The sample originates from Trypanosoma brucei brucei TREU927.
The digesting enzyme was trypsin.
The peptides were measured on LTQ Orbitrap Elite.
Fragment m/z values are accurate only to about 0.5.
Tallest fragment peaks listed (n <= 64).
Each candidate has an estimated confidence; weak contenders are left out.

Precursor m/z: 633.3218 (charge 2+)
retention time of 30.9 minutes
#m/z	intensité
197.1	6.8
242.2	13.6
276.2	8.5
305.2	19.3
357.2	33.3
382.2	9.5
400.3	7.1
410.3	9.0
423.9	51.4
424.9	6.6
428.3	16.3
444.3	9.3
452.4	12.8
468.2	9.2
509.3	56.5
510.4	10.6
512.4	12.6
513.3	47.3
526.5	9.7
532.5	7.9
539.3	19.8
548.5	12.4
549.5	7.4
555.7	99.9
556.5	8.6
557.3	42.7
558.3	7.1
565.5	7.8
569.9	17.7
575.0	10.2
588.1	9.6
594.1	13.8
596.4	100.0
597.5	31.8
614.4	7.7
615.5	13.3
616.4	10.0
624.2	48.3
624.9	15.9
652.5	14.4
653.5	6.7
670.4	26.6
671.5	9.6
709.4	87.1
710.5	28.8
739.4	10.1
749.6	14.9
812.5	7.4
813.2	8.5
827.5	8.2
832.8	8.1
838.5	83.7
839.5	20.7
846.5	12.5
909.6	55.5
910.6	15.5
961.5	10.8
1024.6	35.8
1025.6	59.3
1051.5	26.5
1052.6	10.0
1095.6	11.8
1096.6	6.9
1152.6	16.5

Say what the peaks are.
y6 596.4, y7 709.4, y8 838.5, y5 509.3, y9 909.6, precursor-18^2+ 624.2, b6 557.3, y10 1024.6, b4 357.2, y6 13C 597.5, y7 13C 710.5, b7 670.4, y8 13C 839.5, b6-18 539.3, y3 305.2, y12 1152.6, b5 428.3, y9 13C 910.6, b7-18 652.5, b3 242.2, y4 452.4, y11^2+ 548.5, y11 1095.6, b10 961.5, y5 13C 510.4, b8-18 739.4, b7 13C 671.5, b5-18 410.3, b6 13C 558.3, a5 400.3, y11 13C 1096.6, b7-18 13C 653.5

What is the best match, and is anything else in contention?
LGADAELSGFSAK
Match confidence: 0.99

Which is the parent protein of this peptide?
Elongation factor TU, putative (Tb10.389.0070, Q388R1), residues 254 to 266.